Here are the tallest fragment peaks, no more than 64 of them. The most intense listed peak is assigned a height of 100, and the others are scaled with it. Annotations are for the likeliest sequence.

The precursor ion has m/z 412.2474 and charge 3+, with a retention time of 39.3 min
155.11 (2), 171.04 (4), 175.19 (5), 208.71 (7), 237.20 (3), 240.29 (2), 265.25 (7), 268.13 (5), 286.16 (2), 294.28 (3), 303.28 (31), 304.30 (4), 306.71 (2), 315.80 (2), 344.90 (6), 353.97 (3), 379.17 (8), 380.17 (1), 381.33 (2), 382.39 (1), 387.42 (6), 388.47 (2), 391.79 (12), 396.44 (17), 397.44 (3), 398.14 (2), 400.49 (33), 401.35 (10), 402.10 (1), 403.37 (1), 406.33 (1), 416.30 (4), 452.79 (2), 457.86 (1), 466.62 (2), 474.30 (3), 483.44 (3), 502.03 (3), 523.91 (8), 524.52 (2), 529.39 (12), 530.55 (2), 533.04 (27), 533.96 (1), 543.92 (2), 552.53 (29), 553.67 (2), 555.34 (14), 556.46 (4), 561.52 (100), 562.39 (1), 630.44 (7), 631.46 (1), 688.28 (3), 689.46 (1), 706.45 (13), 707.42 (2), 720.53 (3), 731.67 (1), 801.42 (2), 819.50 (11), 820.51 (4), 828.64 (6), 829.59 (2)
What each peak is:
171.04  b2
175.19  y1
208.71  y3 2+
265.25  y4 2+
294.28  b6-H2O 2+
303.28  y2 or b6 2+
353.97  b7 2+
416.30  y3
474.30  y8-H2O 2+
483.44  y8 2+
523.91  y9-H2O 2+
529.39  y4
530.55  y4 isotope
533.04  y9 2+
552.53  y10-H2O 2+
561.52  y10 2+
630.44  y5
631.46  y5 isotope
706.45  b7
707.42  b7 isotope
819.50  b8
820.51  b8 isotope
828.64  y7
829.59  y7 isotope
Candidate sequences:
1. LGVHPTTLIQR (99%)
PTMs: none; Molecular formula: C55H95N17O15; Calculated monoisotopic mass: 1233.7194 Da; Mass error: +0.8 ppm; Explained intensity: 63%; Cleavages seen: 8 of 10; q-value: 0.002; Precursor neutral mass: 1233.720 Da; Residues whose order the peaks leave open: P5-T6, I9-Q10

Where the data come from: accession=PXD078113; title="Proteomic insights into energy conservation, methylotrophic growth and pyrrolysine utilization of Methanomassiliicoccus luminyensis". The specimen is from Methanomassiliicoccus luminyensis B10. Conditions of this sample: strain: B10 (DSM 25720); material: cell pellet; medium: Mpt1 medium with 16.7 mM trimethylamine; setting: anoxic batch culture, H2/CO2 80:20, 37 °C, dark; time: early exponential growth phase; extract: whole-cell protein, SDS-PAGE in-gel digest. The protease used was trypsin. Note that the data were acquired on LTQ Orbitrap with CID fragmentation. Low-resolution MS/MS; allow 0.5 m/z on fragment masses.